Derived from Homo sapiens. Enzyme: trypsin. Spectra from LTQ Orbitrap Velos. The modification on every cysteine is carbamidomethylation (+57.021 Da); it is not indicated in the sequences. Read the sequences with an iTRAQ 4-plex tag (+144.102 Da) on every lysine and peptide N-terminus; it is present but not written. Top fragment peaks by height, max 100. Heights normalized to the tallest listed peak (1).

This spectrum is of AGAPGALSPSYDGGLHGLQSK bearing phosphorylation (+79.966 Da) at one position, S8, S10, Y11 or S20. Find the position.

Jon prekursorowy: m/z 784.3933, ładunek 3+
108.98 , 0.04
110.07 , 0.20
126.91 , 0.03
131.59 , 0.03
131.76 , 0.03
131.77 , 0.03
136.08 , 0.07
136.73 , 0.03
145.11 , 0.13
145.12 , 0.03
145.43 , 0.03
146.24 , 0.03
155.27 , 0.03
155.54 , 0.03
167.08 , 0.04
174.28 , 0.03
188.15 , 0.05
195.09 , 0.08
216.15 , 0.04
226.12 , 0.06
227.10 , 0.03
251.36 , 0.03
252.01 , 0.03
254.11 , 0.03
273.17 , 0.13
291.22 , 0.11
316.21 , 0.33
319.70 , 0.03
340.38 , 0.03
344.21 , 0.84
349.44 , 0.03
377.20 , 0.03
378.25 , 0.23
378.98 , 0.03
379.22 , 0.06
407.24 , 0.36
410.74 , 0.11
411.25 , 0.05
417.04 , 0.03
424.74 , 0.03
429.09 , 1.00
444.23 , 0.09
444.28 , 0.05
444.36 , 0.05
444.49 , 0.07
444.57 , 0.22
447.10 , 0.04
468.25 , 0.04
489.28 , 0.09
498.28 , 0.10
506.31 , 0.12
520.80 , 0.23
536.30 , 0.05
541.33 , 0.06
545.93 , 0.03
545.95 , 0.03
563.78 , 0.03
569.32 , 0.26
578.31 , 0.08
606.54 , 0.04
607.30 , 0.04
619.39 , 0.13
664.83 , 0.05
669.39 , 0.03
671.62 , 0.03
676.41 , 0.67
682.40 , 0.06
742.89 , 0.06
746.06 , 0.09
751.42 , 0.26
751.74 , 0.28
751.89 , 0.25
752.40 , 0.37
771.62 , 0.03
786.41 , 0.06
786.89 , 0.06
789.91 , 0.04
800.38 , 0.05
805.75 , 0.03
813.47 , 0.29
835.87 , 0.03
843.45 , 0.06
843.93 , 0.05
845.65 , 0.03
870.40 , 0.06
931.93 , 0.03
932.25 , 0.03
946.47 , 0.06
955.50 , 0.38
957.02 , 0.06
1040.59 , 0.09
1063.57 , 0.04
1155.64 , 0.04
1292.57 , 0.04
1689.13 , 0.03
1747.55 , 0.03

The fragment evidence, y13++ at 751.89 and b9 at 946.47, agrees with S8 but not with S10. y13++ at 751.89 and b9 at 946.47: consistent with S8, not with Y11. Supporting ion data: y6++ at 407.24, y5 at 676.41 and y6 at 813.47. Fit: S8, not S20. Site = S8; peptide = AGAPGALS(ph)PSYDGGLHGLQSK.

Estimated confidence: 95%
Ions assigned: 110.07 [immonium H]; 136.08 [immonium Y]; 145.11 [tag ion]; 188.15 [a1]; 195.09 [int HG]; 216.15 [b1]; 226.12 [int GAP]; 273.17 [b2]; 291.22 [y1]; 316.21 [a3]; 344.21 [b3]; 378.25 [y2]; 407.24 [y6++]; 489.28 [y3-NH3]; 498.28 [b5]; 506.31 [y3]; 520.80 [y9++]; 541.33 [a6]; 569.32 [b6]; 578.31 [y10++]; 619.39 [y4]; 676.41 [y5]; 682.40 [b7]; 742.89 [y13-H2O++]; 751.42 [b8-H3PO4]; 751.74 [prec-H3PO4+++]; 751.89 [y13++]; 752.40 [y13++ iso1]; 786.41 [y14-H3PO4++]; 813.47 [y6]; 946.47 [b9]; 955.50 [y18-H3PO4++]; 1040.59 [y9]; 1155.64 [y10]